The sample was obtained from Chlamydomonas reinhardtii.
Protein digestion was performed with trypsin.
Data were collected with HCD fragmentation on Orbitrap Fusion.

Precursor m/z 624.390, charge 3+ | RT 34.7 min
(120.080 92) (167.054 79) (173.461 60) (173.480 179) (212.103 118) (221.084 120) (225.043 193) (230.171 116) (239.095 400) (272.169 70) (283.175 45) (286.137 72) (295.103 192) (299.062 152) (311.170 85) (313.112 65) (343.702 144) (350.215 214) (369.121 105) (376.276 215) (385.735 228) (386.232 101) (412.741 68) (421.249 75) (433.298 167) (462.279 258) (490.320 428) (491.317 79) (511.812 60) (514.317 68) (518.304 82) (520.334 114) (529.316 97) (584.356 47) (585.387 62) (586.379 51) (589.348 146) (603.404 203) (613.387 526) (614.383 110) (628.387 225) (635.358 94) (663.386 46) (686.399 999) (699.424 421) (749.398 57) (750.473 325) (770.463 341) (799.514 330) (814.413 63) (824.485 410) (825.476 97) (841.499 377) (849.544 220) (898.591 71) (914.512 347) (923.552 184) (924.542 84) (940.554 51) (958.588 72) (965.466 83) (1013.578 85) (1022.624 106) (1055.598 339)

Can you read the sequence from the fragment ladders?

The precursor is at m/z 624.390, its charge is 3+, and its neutral mass is 1870.148 Da.

y series, reading in from the C-terminus, initial value water plus a proton (19.018):
y1 376.276: +357.258 = K(+229.16)
y2 490.320: +114.044 = N
y3 603.404: +113.084 = L/I
y4 750.473: +147.069 = F
y5 849.544: +99.071 = V
How far from the last y ion to MH+? 1021.61 = an unresolved gap

Beginning at a proton (1.007), read the b ions from the N-terminus:
b ion 514.317: +513.310 = maybe F + H, or Q + R, after taking off the terminal +229.16; order not shown
b ion 613.387: +99.070 = V
b ion 824.485: +211.098 = maybe N + P; order not shown
b ion 923.552: +99.067 = V
b ion 1022.624: +99.072 = V

Reading, N- to C-terminus: {513.310}V{211.098}VVVFLNK[TMT6plex] (unresolved stretches are given as masses). L is written for L/I.

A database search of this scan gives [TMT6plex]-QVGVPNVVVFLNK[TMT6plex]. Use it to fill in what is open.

Gap 513.310 -> [TMT6plex]-QVG (513.311)
Gap 211.098 -> PN (211.096)
Total: 1870.145 Da calculated, 1870.148 Da from the precursor.

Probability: 99%
Peak labels: 376.276 [y1]; 490.320 [y2]; 603.404 [y3]; 750.473 [y4]; 849.544 [y5]; 514.317 [b3]; 613.387 [b4]; 824.485 [b6]; 923.552 [b7]; 1022.624 [b8]; 586.379 [y3-NH3]; 699.424 [y11-NH3 2+]; 311.170 [internal VPN]; 120.080 [immonium F]; 230.171 [whole tag]